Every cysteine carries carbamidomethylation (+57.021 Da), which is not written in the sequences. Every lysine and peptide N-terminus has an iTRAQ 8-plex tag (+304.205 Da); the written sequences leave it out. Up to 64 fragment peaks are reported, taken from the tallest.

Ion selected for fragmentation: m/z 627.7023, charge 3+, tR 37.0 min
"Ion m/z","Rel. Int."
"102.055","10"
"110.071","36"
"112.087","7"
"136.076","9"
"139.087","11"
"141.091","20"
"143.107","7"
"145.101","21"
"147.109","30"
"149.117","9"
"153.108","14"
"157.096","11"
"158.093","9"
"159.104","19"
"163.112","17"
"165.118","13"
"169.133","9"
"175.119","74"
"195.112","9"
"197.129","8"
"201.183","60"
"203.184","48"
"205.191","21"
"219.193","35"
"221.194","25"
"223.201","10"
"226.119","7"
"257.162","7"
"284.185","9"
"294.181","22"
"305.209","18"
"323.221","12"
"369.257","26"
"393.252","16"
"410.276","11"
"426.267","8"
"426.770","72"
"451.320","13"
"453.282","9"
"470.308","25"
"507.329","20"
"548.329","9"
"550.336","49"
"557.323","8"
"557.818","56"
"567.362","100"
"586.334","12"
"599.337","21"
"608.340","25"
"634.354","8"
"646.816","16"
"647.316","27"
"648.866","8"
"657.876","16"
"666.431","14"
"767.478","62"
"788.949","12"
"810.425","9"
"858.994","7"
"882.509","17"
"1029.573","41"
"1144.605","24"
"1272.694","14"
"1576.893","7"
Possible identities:
#1 KDFDTVPPVVR | 99%
Theoretical neutral mass: 1880.0981 Da | Precursor mass error: -6.9 ppm | Share of listed intensity explained: 53% | Backbone bonds with an ion: 8 of 10 | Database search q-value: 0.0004 | Order not shown by the fragments: P8-V10
Interpreted peaks: 175.119 is y1+; 470.308 is y4+; 567.362 is y5+; 284.185 is y5++; 666.431 is y6+; 767.478 is y7+; 882.509 is y8+; 1029.573 is y9+; 1144.605 is y10+; 369.257 is b1++; 426.770 is b2++; 557.818 is b4++; 608.340 is b5++; 657.876 is b6++; 158.093 is y1-NH3+; 257.162 is y2-NH3+; 453.282 is y4-NH3+; 550.336 is y5-NH3+; 599.337 is b5-H2O++; 648.866 is b6-H2O++; 169.133 is internal VP-CO; 195.112 is internal PP; 197.129 is internal VP; 294.181 is internal VPP; 393.252 is internal VPPV; 112.087 is immonium R-NH3

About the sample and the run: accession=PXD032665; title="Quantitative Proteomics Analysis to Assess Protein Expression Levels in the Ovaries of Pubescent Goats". This sample is of Capra hircus origin. The protease used was trypsin. Mass spectrometer: Q Exactive HF.